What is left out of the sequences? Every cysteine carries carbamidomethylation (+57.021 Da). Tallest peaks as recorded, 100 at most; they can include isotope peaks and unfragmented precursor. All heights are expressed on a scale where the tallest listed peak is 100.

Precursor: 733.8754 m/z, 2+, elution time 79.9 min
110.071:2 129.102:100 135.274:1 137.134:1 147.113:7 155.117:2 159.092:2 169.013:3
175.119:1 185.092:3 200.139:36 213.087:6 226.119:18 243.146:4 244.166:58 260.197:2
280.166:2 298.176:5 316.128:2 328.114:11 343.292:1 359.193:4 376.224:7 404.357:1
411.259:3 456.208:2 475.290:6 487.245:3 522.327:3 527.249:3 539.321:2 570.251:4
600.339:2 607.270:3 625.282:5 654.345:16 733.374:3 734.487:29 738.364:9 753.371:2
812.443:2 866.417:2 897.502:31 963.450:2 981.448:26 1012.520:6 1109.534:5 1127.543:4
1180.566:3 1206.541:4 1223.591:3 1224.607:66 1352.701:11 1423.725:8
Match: [Carbamyl]-AKPDDPSLLQDPK - 0.85
Elemental formula: C63H103N17O23 | Monoisotopic mass: 1465.7413 Da | Share of listed intensity explained: 70% | Bonds covered: 10 of 12 | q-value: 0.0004 | Stretches of unproven order: P6-L8
Fragment ions: 129.10 (y1-18); 1224.61 (y11); 244.17 (y2); 897.50 (y8); 226.12 (b2-17); 654.35 (int(PSLLQD)); 328.11 (int(PDD)); 1352.70 (y12); 147.11 (y1); 213.09 (int(PD)); 1012.52 (y9); 298.18 (int(PSL)); 625.28 (int(PDDPSL)); 1109.53 (y10-18); 570.25 (b5); 359.19 (y3); 243.15 (b2); 1127.54 (y10); 1206.54 (b11-17); 487.25 (y4); 411.26 (int(PSLL)); 1223.59 (b11); 185.09 (int(PS)); 539.32 (int(PSLLQ)); 600.34 (y5); 456.21 (int(KPDD)); 280.17 (int(PSL-18))

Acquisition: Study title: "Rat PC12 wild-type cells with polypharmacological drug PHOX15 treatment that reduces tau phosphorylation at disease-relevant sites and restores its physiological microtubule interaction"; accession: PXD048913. The sample was obtained from Rattus norvegicus. Cleaved with trypsin. Recorded on Q Exactive.